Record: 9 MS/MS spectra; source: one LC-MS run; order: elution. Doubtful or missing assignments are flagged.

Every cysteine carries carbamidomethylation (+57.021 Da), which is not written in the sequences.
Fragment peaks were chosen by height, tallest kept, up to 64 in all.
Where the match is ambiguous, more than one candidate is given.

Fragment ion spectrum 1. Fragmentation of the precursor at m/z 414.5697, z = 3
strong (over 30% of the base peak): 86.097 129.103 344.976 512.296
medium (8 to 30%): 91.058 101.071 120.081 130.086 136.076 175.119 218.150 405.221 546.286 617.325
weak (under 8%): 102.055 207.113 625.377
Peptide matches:
1) RVAGQLAAAADAK, probable
Error: -1.2 ppm | Share of listed intensity explained: 58% | Bond coverage: 4 of 12
Marked peaks:
| m/z | ion |
|---|---|
| 86.10 | immonium L/I |
| 512.30 | b5 |
| 129.10 | y1-18 |
| 218.15 | y2 |
| 120.08 | b2-17(2+) |
| 546.29 | y6 |
| 617.33 | y7 |
| 101.07 | immonium Q |
| 130.09 | y1-17 |
| 625.38 | b6 |

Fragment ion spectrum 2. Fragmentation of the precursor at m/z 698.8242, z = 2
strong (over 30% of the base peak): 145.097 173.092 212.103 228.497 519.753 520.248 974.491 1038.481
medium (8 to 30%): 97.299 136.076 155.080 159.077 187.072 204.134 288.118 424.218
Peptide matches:
1) ATGEPDAM[+15.9949]AIGYGK, probable
Error: -0.1 ppm | Share of listed intensity explained: 83% | Bond coverage: 4 of 13
Marked peaks:
| m/z | ion |
|---|---|
| 519.75 | y10(2+) |
| 1038.48 | y10 |
| 173.09 | b2 |
| 212.10 | b3-18 |
| 974.49 | y10-64 |
| 145.10 | a2 |
| 187.07 | int GE |
| 424.22 | y4 |
| 204.13 | y2 |
| 155.08 | b2-18 |
| 159.08 | int TG |
| 136.08 | immonium Y |
| 288.12 | int TGE |

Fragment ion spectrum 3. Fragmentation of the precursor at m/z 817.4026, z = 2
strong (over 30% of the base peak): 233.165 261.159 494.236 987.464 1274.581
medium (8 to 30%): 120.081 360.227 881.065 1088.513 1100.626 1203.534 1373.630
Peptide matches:
1) FIVADTPGHEQYTR, probable
Error: +0.6 ppm | Share of listed intensity explained: 95% | Bond coverage: 5 of 13
Marked peaks:
| m/z | ion |
|---|---|
| 987.46 | y8 |
| 233.17 | a2 |
| 261.16 | b2 |
| 494.24 | y8(2+) |
| 1274.58 | y11 |
| 1088.51 | y9 |
| 120.08 | immonium F |
| 1373.63 | y12 |
| 360.23 | b3 |
| 1203.53 | y10 |

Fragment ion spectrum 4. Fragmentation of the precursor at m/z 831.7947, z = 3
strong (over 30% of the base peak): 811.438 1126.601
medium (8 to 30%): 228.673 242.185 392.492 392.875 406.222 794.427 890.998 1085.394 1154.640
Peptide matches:
1) LKAGDEVVTAEKVDVKPGNASPLR, possible
Marked peaks:
| m/z | ion |
|---|---|
| 811.44 | y8 |
| 1126.60 | y22(2+) |
| 794.43 | b8-18 |
| 406.22 | y8(2+) |
| 891.00 | y17(2+) |
| 242.19 | b2 |

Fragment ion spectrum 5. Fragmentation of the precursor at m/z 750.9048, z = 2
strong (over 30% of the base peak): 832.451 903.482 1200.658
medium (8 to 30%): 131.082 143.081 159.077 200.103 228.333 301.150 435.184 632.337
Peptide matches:
1) AAGTPSLASLSQAGAAK, probable
Error: +0.5 ppm | Share of listed intensity explained: 91% | Bond coverage: 6 of 16
Marked peaks:
| m/z | ion |
|---|---|
| 1200.66 | y13 |
| 903.48 | y10 |
| 832.45 | y9 |
| 301.15 | b4 |
| 200.10 | b3 |
| 131.08 | int GT-28 |
| 632.34 | y7 |
| 143.08 | b2 |
| 159.08 | int GT |

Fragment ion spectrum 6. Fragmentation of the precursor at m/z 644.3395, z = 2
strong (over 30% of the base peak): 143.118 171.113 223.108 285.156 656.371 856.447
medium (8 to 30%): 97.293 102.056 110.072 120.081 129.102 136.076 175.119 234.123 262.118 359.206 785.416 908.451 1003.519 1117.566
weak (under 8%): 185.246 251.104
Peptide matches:
1) AVNFAEPSISPR, confident
Error: +2.0 ppm | Share of listed intensity explained: 79% | Bond coverage: 7 of 11
Marked peaks:
| m/z | ion |
|---|---|
| 656.37 | y6 |
| 285.16 | b3 |
| 171.11 | b2 |
| 856.45 | y8 |
| 143.12 | a2 |
| 785.42 | y7 |
| 1003.52 | y9 |
| 234.12 | int NF-28 |
| 1117.57 | y10 |
| 359.21 | y3 |
| 120.08 | immonium F |
| 262.12 | int NF |
| 175.12 | y1 |
| 102.06 | immonium E |

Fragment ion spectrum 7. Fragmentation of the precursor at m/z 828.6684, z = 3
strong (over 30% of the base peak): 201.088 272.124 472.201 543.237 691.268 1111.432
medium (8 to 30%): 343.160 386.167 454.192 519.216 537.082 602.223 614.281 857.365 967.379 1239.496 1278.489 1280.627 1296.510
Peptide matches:
1) AAEAEAAQDMAEGGAGSFEGDHYEA, confident
Error: +0.6 ppm | Share of listed intensity explained: 92% | Bond coverage: 12 of 24
Marked peaks:
| m/z | ion |
|---|---|
| 272.12 | b3 |
| 201.09 | y2-18 |
| 1111.43 | y10 |
| 543.24 | b6 |
| 472.20 | b5 |
| 691.27 | y6 |
| 1296.51 | y13 |
| 857.37 | b9 |
| 519.22 | y4 |
| 967.38 | y8 |
| 343.16 | b4 |
| 1239.50 | y12 |
| 386.17 | int AAQD |
| 454.19 | b5-18 |
| 1278.49 | y13-18 |
| 614.28 | b7 |

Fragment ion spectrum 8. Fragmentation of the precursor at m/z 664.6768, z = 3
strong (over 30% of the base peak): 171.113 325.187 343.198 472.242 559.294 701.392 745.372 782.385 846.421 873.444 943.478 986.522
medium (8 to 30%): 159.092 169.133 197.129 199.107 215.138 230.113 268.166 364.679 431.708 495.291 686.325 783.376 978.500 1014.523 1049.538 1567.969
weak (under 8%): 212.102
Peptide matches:
1) FKANSYAPVAPTWGVNNR, probable
Error: +3.6 ppm | Share of listed intensity explained: 63% | Bond coverage: 6 of 17
Marked peaks:
| m/z | ion |
|---|---|
| 943.48 | y8 |
| 559.29 | y5 |
| 745.37 | y6 |
| 846.42 | y7 |
| 472.24 | y8(2+) |
| 171.11 | int VA |
| 782.39 | b7 |
| 159.09 | immonium W |
| 199.11 | int PT |
| 169.13 | int PV-28 |
| 268.17 | int APV |
| 1049.54 | b10 |
| 978.50 | b9 |
| 1014.52 | y9 |
| 197.13 | int PV |
| 364.68 | y6-17(2+) |
| 431.71 | b8-17(2+) |
Further peaks fit a co-eluting peptide: GATLIGDGPSALTR (2+), giving b3 230.11, b4 343.20, y7 701.39, y9 873.44, y10 986.52

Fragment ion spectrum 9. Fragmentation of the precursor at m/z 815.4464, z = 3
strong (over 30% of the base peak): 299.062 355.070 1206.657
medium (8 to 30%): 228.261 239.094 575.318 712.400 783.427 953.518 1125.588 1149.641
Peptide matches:
1) RDIEVVAINDLGPVETNAHLLR, probable
Error: -0.4 ppm | Share of listed intensity explained: 48% | Bond coverage: 6 of 21
Marked peaks:
| m/z | ion |
|---|---|
| 1206.66 | y11 |
| 783.43 | b7 |
| 712.40 | b6 |
| 1149.64 | y10 |
| 1125.59 | b10 |
| 953.52 | y8 |
| 575.32 | y10(2+) |

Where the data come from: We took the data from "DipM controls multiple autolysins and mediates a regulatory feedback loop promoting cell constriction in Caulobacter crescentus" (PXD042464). The sample was taken from Caulobacter vibrioides. Formaldehyde-crosslinked cells grown in M2G with xylose were lysed (French press, Triton X-100), anti-FLAG magnetic bead pull-down, on-bead trypsin digestion, C18 cleanup, LC-MS/MS on Q Exactive Plus. Experimental condition: strain: NA1000 derivative; material: cells; extract: anti-FLAG co-immunoprecipitation after formaldehyde crosslinking. Proteins were cut into peptides with trypsin. Instrument = Q Exactive Plus; fragmentation = HCD.